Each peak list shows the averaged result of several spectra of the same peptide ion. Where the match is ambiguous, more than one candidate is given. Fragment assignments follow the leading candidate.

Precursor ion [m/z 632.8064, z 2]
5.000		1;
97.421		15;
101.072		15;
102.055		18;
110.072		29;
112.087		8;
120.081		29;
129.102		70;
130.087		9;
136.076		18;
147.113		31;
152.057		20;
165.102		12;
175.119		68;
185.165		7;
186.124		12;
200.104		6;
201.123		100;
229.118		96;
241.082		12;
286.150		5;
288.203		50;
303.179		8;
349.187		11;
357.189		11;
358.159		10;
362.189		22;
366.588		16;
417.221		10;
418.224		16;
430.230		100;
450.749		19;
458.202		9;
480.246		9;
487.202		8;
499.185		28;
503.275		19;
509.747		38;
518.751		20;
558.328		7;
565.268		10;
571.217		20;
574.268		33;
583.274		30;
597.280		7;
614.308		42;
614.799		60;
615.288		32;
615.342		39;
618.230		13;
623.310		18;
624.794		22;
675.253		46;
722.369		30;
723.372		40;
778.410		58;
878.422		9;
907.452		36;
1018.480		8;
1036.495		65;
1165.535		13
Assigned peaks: 147.113 = y1; 430.230 = y4; 558.328 = y5; 615.342 = y6; 778.410 = y7; 907.452 = y8; 1036.495 = y9; 518.751 = y9(2+); 1165.535 = y10; 583.274 = y10(2+); 229.118 = b2; 358.159 = b3; 487.202 = b4; 129.102 = y1-H2O; 130.087 = y1-NH3; 1018.480 = y9-H2O; 509.747 = y9-H2O(2+); 574.268 = y10-H2O(2+); 201.123 = a2; 186.124 = internal GK; 349.187 = internal YGK; 102.055 = imm. E; 136.076 = imm. Y
Peptide matches:
  VEQ(deam)EYGKPGEK, probability 99%
Molecular formula: C55H85N13O21
Calculated monoisotopic mass: 1263.5983 Da
Matched intensity: 51%
Protein: Isoleucine--tRNA ligase (ileS, P00956)
Species: Escherichia coli
Order taken from the database: P8-E10

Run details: organism=Escherichia coli. Fragmentation mode: HCD.